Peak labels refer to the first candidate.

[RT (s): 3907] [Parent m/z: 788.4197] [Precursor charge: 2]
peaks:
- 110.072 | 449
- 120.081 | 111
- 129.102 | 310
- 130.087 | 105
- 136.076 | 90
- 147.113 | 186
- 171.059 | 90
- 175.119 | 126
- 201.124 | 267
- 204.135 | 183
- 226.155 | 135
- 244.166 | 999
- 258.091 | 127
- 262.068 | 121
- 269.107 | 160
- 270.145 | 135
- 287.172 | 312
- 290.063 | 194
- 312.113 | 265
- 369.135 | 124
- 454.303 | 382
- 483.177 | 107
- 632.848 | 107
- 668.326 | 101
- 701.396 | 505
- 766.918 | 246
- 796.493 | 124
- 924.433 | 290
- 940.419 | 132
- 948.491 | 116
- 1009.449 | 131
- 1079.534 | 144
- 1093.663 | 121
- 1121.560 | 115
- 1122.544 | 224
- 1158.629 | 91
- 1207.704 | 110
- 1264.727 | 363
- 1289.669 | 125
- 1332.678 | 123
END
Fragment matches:
147.113  y1
244.166  y2
454.303  y4
796.493  y8
1093.663  y11
1207.704  y13
1264.727  y14
701.396  y15²⁺
312.113  b2
369.135  b3
483.177  b5
1009.449  b11
1122.544  b12
1332.678  b14
129.102  y1-H2O
130.087  y1-NH3
226.155  y2-H2O
201.124  internal TV
110.072  H immonium
Peptide call: (+43.01)-MHGGGPTVTAGLPLPK
Posterior probability: 99%
Other contenders: nothing close
Mods: carbamylation on the N-terminus
Error: +0.6 ppm
Source protein: C-1-tetrahydrofolate synthase, cytoplasmic (MTHFD1, P11586)
Location: 706-721
Stretches of unproven order: P6-V8, T9-G11, P13-L14

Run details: The sample was taken from Homo sapiens. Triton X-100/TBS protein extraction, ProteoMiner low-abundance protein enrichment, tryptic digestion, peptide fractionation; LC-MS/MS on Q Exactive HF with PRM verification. Recorded for this sample: material: bladder tissue; method: LC-MS/MS, Q Exactive HF. The proteins were cleaved with trypsin. Precursors were fragmented using HCD.